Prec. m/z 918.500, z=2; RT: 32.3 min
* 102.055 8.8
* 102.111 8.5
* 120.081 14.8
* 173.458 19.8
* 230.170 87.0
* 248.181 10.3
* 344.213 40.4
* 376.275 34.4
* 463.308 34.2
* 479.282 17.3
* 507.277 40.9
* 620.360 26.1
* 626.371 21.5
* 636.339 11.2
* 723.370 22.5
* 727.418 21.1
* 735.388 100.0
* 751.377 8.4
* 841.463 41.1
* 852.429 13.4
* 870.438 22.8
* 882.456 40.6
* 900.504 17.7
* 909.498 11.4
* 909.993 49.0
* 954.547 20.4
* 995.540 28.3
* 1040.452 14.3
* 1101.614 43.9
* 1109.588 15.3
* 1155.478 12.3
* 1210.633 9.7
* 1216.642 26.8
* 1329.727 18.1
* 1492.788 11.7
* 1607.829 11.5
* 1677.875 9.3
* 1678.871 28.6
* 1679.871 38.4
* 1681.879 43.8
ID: (tmt)-NYLDFINTYSK(tmt)
Chance of being right: 0.99
Molecular formula: C80[13C]8H132N16[15N]2O24 | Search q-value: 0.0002 | From protein: Dynein axonemal heavy chain 10 (DNAH10, Q8IVF4) | Location: 3021-3031 | Precursor neutral mass: 1834.985 Da
Fragment annotation:
  735.388 b4
  230.170 intact tag
  909.993 p-NH3++
  1101.614 y7
  841.463 y5
  507.277 b2
  882.456 b5
  344.213 b1
  376.275 y1
  463.308 y2
  995.540 b6
  1216.642 y8
  620.360 b3
  626.371 y3
  727.418 y4
  954.547 y6
  1329.727 y9
  479.282 a2
  1109.588 b7
  120.081 imm F
  1492.788 y10
  909.498 p-H2O++
  1210.633 b8

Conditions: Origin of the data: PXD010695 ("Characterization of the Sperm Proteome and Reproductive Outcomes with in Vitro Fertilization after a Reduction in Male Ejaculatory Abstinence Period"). The material is from Homo sapiens. For digestion, trypsin was used. Measured on Orbitrap Fusion (HCD).